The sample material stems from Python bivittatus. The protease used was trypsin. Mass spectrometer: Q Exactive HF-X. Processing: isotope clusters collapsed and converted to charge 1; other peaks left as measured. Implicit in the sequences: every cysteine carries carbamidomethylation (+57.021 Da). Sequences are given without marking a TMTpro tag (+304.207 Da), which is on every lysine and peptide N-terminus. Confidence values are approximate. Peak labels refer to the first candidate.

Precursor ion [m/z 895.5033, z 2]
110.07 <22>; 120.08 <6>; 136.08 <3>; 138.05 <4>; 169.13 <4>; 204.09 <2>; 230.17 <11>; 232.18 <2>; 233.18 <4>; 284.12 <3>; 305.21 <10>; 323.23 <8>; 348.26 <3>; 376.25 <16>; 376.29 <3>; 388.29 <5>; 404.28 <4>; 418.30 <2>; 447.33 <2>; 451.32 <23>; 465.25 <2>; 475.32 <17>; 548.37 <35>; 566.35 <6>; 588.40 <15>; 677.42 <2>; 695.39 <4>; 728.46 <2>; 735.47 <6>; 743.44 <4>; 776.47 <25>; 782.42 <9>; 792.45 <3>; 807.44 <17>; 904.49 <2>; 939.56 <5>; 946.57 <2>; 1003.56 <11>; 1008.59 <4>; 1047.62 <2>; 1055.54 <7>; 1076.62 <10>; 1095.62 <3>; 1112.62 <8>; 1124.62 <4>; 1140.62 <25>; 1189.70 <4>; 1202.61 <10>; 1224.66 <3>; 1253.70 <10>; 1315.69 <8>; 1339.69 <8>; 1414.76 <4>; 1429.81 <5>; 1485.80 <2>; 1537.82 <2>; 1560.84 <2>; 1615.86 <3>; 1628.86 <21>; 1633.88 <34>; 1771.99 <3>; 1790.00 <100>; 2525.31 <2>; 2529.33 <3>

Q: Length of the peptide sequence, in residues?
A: It contains 10 residues.

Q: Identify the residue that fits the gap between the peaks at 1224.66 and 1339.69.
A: That is a gap of 115.03, so it matches aspartate (D) (residue mass 115.03).

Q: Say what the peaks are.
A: 120.08 Imm-F; 305.21 cleaved tag; 348.26 a1; 376.25 b1; 447.33 a2; 451.32 y1; 475.32 b2; 566.35 y2; 588.40 b3; 695.39 y3; 735.47 b4; 782.42 y4; 1008.59 b6; 1055.54 y6; 1095.62 b7; 1202.61 y7; 1224.66 b8; 1315.69 y8; 1339.69 b9; 1414.76 y9; 1790.00 parent

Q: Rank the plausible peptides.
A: AVIFCLSEDK
Conf.: 99%

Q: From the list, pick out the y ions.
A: y1, y2, y3, y4, y6, y7, y8 and y9.

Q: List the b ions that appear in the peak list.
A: b1, b2, b3, b4, b6, b7, b8 and b9.

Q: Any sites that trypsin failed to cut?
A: The peptide contains none.

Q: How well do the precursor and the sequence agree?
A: The computed m/z is 895.5043; the error is therefore -1.1 ppm.